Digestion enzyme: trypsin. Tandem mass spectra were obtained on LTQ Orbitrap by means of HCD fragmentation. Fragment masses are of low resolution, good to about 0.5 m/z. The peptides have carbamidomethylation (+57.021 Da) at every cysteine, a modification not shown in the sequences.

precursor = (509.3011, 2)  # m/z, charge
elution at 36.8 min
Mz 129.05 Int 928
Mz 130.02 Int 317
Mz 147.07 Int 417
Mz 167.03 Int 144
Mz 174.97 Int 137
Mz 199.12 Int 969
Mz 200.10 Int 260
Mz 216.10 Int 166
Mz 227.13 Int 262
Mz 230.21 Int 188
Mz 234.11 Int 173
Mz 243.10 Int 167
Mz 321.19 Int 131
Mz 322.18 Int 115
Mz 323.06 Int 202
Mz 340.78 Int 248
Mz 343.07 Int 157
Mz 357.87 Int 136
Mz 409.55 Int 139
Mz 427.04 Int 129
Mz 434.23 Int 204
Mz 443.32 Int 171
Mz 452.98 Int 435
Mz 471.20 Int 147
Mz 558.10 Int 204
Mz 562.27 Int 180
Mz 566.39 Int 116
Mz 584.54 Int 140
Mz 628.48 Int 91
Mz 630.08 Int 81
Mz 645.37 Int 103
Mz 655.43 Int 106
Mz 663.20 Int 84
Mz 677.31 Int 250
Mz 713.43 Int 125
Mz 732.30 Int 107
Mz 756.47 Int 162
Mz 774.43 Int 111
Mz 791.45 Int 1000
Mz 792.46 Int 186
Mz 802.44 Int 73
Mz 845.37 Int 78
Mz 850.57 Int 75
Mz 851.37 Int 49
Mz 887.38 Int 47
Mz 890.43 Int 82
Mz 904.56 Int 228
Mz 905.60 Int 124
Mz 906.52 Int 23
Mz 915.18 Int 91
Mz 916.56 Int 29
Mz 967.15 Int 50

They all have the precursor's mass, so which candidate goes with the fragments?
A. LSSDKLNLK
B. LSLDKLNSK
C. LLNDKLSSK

It's C: LLNDKLSSK.

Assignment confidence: 99%
Peak labels:
  147.07 y_1 +K
  234.11 y_2 +S
  321.19 y_3 +S
  434.23 y_4 +L
  562.27 y_5 +K
  677.31 y_6 +D
  791.45 y_7 +N
  904.56 y_8 +L
  452.98 y_8^2+
  227.13 b_2 +LL
  129.05 y_1-18
  216.10 y_2-18
  887.38 y_8-17
  566.39 b_5-18
  199.12 a_2
  756.47 a_7
  792.46 y_7 isotope
  905.60 y_8 isotope